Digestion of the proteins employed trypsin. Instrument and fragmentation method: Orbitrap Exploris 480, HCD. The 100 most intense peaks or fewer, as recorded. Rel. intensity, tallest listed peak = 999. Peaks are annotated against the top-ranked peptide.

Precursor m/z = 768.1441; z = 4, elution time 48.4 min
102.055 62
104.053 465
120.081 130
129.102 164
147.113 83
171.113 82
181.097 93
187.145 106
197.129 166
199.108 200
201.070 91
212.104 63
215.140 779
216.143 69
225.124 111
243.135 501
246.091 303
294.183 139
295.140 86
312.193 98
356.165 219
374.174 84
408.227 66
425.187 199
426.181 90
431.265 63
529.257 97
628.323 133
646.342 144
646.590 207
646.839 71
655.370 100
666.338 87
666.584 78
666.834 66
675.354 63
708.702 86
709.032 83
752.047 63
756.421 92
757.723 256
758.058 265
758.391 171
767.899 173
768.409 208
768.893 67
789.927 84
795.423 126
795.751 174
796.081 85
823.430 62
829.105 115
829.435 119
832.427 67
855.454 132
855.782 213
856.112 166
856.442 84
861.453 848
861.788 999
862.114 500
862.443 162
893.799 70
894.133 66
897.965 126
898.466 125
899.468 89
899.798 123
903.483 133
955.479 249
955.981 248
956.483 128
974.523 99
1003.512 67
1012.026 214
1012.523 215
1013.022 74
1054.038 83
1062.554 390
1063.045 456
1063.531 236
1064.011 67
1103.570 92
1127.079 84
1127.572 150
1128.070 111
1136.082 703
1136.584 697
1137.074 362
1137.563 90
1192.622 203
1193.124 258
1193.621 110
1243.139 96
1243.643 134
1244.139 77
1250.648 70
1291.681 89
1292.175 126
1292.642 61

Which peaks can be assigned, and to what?
mz,ion
861.788,y22^3 M+1
861.453,y22^3
215.140,a2
1136.082,y19^2
1136.584,y19^2 M+1
243.135,b2
104.053,Imm-M
1062.554,y18^2
246.091,int. MN
758.058,y19^3 M+1
1193.124,y20^2 M+1
757.723,y19^3
955.479,y16^2
955.981,y16^2 M+1
356.165,b3-H2O
1012.523,y17^2 M+1
1012.026,y17^2
1192.622,y20^2
199.108,int. PT
795.751,y20^3 M+1
758.391,y19^3 M+2
129.102,y1-H2O
1127.572,y19-NH3^2
294.183,int. PTI-H2O
1243.643,y21^2 M+1
903.483,y7
628.323,y5
120.081,Imm-F
956.483,y16^2 M+2
795.423,y20^3
897.965,y15^2
1292.175,y22^2 M+1
898.466,y15^2 M+1
829.435,y21^3 M+1
829.105,y21^3
1128.070,y19-NH3^2 M+1
225.124,b2-H2O
1193.621,y20^2 M+2
974.523,y8
312.193,int. PTI
529.257,y4
1243.139,y21^2
181.097,int. PT-H2O
1103.570,y9
756.421,y6
1291.681,y22^2
708.702,y18^3
796.081,y20^3 M+2
1127.079,y19-H2O^2
789.927,y13^2
374.174,b3
709.032,y18^3 M+1
147.113,y1
1054.038,y18-NH3^2
171.113,int. PT-CO
1244.139,y21^2 M+2
1013.022,y17^2 M+2
1250.648,y10
216.143,a2 M+1
1003.512,y17-NH3^2
212.104,int. NP
102.055,a1

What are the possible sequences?
ELMNPTIFTIDSEKSLFEAFKVMNHK
How sure: firm
Other contenders: n/a